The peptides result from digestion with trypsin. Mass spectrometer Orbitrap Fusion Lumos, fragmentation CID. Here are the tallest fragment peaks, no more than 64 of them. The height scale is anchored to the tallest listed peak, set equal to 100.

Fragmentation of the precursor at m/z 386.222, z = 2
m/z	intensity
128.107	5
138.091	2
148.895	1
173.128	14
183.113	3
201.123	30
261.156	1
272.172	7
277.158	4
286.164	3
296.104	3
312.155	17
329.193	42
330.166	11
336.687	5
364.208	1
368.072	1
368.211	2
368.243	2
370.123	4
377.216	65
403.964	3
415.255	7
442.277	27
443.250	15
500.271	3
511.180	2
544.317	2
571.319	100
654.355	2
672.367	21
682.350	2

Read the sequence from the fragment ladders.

The 2+ precursor ion, m/z 386.222, has neutral mass 770.429 Da.

Beginning at water plus a proton (19.018), read the y ions from the C-terminus:
y2 272.172: +253.154 = a gap that could be P + R
y3 329.193: +57.021 = G
y4 442.277: +113.084 = L/I
y5 571.319: +129.042 = a gap consistent with E
y6 672.367: +101.048 = T
From the last y ion to the intact peptide (MH+): 99.07 = V

b ions: N-terminus first, starting mass one proton (1.007):
b2 201.123: +200.116 = a gap that could be L/I + S, or T + V
b3 330.166: +129.043 = a gap consistent with E
b4 443.250: +113.084 = L/I
b5 500.271: +57.021 = G
MH+ minus water minus the last b ion: 253.16 = a gap that could be P + R

These steps get as far as VT(129.043 Da)LG(253.154 Da), leaving the gaps open. Leu and Ile weigh the same, so both are written L.

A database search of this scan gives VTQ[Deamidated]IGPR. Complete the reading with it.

- Q[Deamidated]: calculated 129.043, observed 129.043
- PR: calculated 253.154, observed 253.154
Whole peptide: calculated 770.429 Da, measured 770.429.

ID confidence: almost certain
Fragment annotation: 173.128 a2; 183.113 b2-H2O; 201.123 b2; 272.172 y2; 286.164 y5^2+; 312.155 b3-H2O; 329.193 y3; 330.166 b3; 336.687 y6^2+; 377.216 p-H2O^2+; 415.255 a4; 442.277 y4; 443.250 b4; 500.271 b5; 571.319 y5; 654.355 y6-H2O; 672.367 y6